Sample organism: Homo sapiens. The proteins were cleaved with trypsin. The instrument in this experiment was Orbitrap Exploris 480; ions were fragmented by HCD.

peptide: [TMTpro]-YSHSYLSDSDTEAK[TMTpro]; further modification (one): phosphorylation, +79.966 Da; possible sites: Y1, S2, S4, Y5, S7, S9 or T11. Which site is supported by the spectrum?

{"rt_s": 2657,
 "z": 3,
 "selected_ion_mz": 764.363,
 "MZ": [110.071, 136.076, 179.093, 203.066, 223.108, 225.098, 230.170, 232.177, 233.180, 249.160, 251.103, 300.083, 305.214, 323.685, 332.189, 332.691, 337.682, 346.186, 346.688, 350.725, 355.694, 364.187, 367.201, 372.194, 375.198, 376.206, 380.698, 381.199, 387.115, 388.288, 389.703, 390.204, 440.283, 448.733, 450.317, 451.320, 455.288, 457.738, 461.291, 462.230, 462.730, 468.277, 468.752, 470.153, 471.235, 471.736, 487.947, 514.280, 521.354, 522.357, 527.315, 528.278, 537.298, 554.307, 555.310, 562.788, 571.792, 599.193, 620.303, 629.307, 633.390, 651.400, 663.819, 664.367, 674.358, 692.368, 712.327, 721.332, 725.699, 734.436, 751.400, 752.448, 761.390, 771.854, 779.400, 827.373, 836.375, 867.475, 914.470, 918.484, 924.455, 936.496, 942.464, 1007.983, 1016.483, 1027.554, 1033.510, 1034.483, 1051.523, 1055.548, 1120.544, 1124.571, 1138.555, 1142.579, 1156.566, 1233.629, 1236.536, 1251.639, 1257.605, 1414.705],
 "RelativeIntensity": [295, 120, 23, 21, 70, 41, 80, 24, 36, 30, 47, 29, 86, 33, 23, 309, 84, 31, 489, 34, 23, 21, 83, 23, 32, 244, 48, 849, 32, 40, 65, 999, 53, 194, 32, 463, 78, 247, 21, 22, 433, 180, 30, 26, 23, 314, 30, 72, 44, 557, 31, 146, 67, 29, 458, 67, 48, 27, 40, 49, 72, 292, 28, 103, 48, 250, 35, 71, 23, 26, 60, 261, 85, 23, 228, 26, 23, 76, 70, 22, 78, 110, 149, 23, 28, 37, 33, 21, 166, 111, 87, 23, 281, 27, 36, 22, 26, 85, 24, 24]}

Take b7²⁺ at 571.792, b8²⁺ at 629.307 and b7 at 1142.579: this evidence fits S9 and not S7. y4 at 752.448 and y5 at 867.475: consistent with S9, not with T11. Compatible with b5²⁺ at 471.736, b6²⁺ at 528.278 and b5 at 942.464: S9. Not compatible: Y5. The peptide is [TMTpro]-YSHSYLSDS[Phospho]DTEAK[TMTpro], with the modification on S9.

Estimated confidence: 0.99
Assigned peaks:
- y1 +K[TMTpro], 451.320
- y2 +A, 522.357
- y3 +E, 651.400
- y4 +T, 752.448
- y5 +D, 867.475
- y8 +SDS[Phospho], 1236.536
- b1 +[TMTpro]-Y, 468.277
- b2 +S, 555.310
- b3 +H, 692.368
- b3²⁺, 346.688
- b4 +S, 779.400
- b4²⁺, 390.204
- b5 +Y, 942.464
- b5²⁺, 471.736
- b6 +L, 1055.548
- b6²⁺, 528.278
- b7 +S, 1142.579
- b7²⁺, 571.792
- b8 +D, 1257.605
- b8²⁺, 629.307
- y3-H2O, 633.390
- y4-H2O, 734.436
- y6-H3PO4, 936.496
- y6-H3PO4²⁺, 468.752
- y7-H3PO4, 1051.523
- y8-H3PO4, 1138.555
- y9-H3PO4, 1251.639
- y10-H3PO4, 1414.705
- b2-H2O, 537.298
- b3-H2O, 674.358
- b3-H2O²⁺, 337.682
- b4-H2O, 761.390
- b4-H2O²⁺, 381.199
- b5-H2O, 924.455
- b5-H2O²⁺, 462.730
- b7-H2O, 1124.571
- b7-H2O²⁺, 562.788
- b8-H2O²⁺, 620.303
- b9-H3PO4²⁺, 663.819
- b10-H3PO4²⁺, 721.332
- b11-H3PO4²⁺, 771.854
- b12-H3PO4²⁺, 836.375
- a1, 440.283
- a2, 527.315
- a4, 751.400
- a5, 914.470
- a6, 1027.554
- int SD, 203.066
- int SY-CO, 223.108
- int SH, 225.098
- int SY, 251.103
- int SYL, 364.187
- H immonium, 110.071
- Y immonium, 136.076
- intact tag, 305.214